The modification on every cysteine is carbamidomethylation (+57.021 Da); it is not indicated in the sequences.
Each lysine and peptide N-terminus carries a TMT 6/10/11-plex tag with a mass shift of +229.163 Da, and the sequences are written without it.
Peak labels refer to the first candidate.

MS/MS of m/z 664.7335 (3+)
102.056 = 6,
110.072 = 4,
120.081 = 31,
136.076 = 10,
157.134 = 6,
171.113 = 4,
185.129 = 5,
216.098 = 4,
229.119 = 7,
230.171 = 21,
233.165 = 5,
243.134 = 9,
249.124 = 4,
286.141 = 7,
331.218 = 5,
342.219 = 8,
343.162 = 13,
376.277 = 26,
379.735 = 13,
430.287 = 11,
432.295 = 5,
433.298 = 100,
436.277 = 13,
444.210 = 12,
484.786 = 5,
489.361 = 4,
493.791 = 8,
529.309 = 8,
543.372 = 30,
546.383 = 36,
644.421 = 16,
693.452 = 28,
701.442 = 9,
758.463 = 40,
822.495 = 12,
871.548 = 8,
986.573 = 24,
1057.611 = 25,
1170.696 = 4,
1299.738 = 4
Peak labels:
- y1, 376.277
- y2, 433.298
- y3, 546.383
- y4, 693.452
- y5, 822.495
- b1, 331.218
- b2, 430.287
- b3, 543.372
- b4, 644.421
- b5, 701.442
- b6, 758.463
- b7, 871.548
- b8, 986.573
- b9, 1057.611
- b10, 1170.696
- b11, 1299.738
- int AL-28, 157.134
- int GL, 171.113
- int AL, 185.129
- int TGG, 216.098
- int LD, 229.119
- int LE, 243.134
- int GLD, 286.141
- int GGLD, 343.162
- immonium E, 102.056
- immonium F, 120.081
- intact tag, 230.171
Proposed sequence: TVITGGLDALEFIGK
Estimated probability: 0.99
PTMs: only the fixed ones
Monoisotopic mass: 1991.1709 Da
Intensity explained: 83%
Bonds covered: 14 of 14
Protein match: Family with sequence similarity 114 member A2 (FAM114A2, A0A669DWF6)
Position in protein: 204-218

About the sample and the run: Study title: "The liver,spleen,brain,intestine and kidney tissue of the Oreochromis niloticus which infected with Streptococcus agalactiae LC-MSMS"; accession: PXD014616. organism=Oreochromis niloticus niloticus. The sample: fraction: 5. The protease used was trypsin. Acquired on Q Exactive with HCD.